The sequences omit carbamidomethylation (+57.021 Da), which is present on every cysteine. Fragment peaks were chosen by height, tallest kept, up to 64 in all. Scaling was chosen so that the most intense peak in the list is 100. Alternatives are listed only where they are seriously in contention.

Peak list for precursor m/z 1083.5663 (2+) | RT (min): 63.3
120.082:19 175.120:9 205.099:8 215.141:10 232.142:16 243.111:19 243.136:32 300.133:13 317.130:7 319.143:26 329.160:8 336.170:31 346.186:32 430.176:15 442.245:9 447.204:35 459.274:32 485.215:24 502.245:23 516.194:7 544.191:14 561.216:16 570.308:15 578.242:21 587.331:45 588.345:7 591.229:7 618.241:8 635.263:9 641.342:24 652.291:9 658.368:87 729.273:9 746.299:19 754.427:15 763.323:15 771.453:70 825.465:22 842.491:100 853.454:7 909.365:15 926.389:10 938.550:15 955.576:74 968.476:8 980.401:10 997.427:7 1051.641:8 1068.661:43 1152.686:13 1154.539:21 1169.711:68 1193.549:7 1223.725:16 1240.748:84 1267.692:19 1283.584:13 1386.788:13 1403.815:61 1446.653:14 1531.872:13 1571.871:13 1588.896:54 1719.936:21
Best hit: FGNQMGQYATLLALAQLNGR
Estimated probability: 0.98
Mods: none | Calculated mass: 2165.1052 Da | Mass error: +5.9 ppm | Share of listed intensity explained: 84% | Protein's organism: Homo sapiens
Ions assigned: F immonium 120.082, y1 175.120, b2 205.099, int(TL) 215.141, y2 232.142, int(NQ) 243.111, int(GNQ) 300.133, int(QMG) 317.130, b3 319.143, y3-NH3 329.160, y3 346.186, b4-NH3 430.176, y4-NH3 442.245, b4 447.204, y4 459.274, b5-NH3 561.216, y5-NH3 570.308, b5 578.242, y5 587.331, b6-NH3 618.241, b6 635.263, y6-NH3 641.342, y6 658.368, b7-NH3 746.299, y7-NH3 754.427, b7 763.323, y7 771.453, y8-NH3 825.465, y8 842.491, b8-NH3 909.365, b8 926.389, y9-NH3 938.550, y9 955.576, b9-NH3 980.401, b9 997.427, y10-NH3 1051.641, y10 1068.661, y11-NH3 1152.686, y11 1169.711, b11-H2O 1193.549, y12-NH3 1223.725, y12 1240.748, y13-NH3 1386.788, y13 1403.815, y14 1531.872, y15-NH3 1571.871, y15 1588.896, y16 1719.936

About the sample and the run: Source organism: Homo sapiens. The digesting enzyme was trypsin. The fragments were produced by HCD.